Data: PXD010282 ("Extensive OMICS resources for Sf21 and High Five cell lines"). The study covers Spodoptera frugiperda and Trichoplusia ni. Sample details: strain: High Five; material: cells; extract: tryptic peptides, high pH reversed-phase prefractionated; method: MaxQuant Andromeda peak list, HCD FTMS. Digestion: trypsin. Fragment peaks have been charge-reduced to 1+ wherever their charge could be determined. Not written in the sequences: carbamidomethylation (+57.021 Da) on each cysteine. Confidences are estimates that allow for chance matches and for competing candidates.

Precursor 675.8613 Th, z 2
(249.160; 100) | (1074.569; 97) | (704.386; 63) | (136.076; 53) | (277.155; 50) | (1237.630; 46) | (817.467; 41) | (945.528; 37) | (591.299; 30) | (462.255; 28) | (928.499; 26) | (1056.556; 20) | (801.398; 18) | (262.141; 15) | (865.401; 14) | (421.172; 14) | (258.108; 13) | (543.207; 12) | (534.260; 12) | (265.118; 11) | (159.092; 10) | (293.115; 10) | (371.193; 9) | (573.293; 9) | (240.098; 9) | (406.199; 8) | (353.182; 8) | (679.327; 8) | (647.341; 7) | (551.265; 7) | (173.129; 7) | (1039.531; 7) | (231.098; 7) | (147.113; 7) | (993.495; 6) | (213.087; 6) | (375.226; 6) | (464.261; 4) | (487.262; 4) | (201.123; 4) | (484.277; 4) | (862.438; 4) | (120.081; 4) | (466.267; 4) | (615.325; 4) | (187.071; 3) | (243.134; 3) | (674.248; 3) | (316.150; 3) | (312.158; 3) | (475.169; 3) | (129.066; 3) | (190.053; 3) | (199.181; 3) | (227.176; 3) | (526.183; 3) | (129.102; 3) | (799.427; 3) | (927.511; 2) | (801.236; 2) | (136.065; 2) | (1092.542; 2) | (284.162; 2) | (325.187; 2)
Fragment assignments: y1 (147.113), y2 (262.141), y3 (375.226), y4 (462.255), y5 (591.299), y6 (704.386), y7 (817.467), y8 (945.528), y9 (1074.569), y10 (1237.630), b2 (277.155), b3 (406.199), b4 (534.260), b5 (647.341), y1-18 (129.102), y5-18 (573.293), y8-18 (927.511), y8-17 (928.499), y8-18(2+) (464.261), y9-18 (1056.556), a2 (249.160), internal SL-28 (173.129), internal IL-28 (199.181), internal SL (201.123), internal IL (227.176), internal EQ-18 (240.098), internal LE (243.134), internal EQ (258.108), internal YE-28 (265.118), internal YE (293.115), internal SLD (316.150), internal EQI-18 (353.182), internal EQI (371.193), internal YEQ (421.172), internal EQIL (484.277), Y immonium (136.076)
Peptide call: IYEQILESLDK - secure
Modifications: none; Formula: C61H99N13O21; Monoisotopic mass: 1349.7078 Da; Mass error: +0.1 ppm; Backbone bonds with an ion: 10 of 10; Species: Trichoplusia ni; Residues whose order the peaks leave open: none